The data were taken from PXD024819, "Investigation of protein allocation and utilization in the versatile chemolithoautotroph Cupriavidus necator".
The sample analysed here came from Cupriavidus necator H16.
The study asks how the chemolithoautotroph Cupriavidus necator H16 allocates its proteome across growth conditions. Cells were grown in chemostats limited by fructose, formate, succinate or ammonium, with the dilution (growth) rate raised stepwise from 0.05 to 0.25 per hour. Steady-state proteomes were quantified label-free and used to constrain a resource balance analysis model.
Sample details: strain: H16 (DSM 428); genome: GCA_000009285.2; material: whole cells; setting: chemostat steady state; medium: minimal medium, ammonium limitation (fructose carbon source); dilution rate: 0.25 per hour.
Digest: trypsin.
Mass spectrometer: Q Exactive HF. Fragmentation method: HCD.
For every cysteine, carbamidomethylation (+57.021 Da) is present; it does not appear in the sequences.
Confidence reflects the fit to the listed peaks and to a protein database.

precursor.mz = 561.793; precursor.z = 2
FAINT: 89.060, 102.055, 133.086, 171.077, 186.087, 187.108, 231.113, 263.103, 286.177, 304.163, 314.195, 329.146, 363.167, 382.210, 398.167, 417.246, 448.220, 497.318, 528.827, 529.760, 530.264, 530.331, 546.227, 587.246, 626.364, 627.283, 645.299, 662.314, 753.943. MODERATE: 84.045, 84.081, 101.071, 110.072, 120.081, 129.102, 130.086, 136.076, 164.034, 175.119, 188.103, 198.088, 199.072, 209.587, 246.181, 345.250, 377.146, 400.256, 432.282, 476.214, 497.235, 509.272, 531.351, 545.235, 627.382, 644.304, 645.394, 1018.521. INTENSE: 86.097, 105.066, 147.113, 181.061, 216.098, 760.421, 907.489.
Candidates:
#1 SQFDNVSVVK - 99%
Molecular formula: C49H79N13O17
Share of listed intensity explained: 62%
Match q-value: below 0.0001
From protein: Pyrimidine/purine nucleoside phosphorylase (ppnP, Q0K784)
Protein positions: 4-13
Neutral mass: 1121.571 Da
Marked peaks:
  84.045 Imm-Q-NH3
  84.081 Imm-K-NH3
  101.071 Imm-Q
  120.081 Imm-F
  129.102 y1-H2O
  130.086 y1-NH3
  147.113 y1
  187.108 int(VS)
  188.103 a2
  198.088 b2-H2O
  199.072 b2-NH3
  216.098 b2
  246.181 y2
  263.103 int(FD)
  286.177 int(VSV)
  314.195 y6-H2O^2+
  329.146 int(DNV)
  345.250 y3
  363.167 b3
  377.146 int(FDN)
  432.282 y4
  476.214 int(FDNV)
  509.272 y9-H2O^2+
  531.351 y5
  627.382 y6-H2O
  645.394 y6
  760.421 y7
  907.489 y8
  1018.521 y9-NH3
Probably mixed in: INRIEGQEDPLLER, 3+, precursor 561.30. Ions: y1 175.119, y2 304.163, y3 417.246, b4 497.318, y4 530.331, b5 626.364